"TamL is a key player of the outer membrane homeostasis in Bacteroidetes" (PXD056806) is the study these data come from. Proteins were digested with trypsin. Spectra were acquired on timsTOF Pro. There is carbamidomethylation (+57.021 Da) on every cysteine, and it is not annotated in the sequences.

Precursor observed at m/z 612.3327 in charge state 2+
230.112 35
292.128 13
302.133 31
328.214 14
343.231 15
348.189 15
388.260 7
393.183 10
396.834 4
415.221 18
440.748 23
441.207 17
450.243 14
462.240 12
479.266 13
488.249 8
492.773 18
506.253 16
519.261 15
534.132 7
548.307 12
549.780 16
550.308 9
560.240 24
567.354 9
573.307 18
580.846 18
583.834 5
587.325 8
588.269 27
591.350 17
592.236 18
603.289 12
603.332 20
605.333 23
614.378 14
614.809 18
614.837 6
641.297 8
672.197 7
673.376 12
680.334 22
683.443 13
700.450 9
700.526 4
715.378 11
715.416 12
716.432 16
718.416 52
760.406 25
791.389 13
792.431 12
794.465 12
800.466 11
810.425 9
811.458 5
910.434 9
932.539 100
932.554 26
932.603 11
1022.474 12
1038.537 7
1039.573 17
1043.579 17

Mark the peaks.
y4 (348.189), y6 +VT (548.307), y7 +G (605.333), y8 +L (718.416), y10 +TL (932.539), b2 +YQ (292.128), b3 +T (393.183), b4 +L (506.253), y7-H2O (587.325), y11-NH3 (1043.579), b4-H2O (488.249), precursor-H2O 2+ (603.332)

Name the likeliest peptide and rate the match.
1) YQTLLGVTGSGK [99%]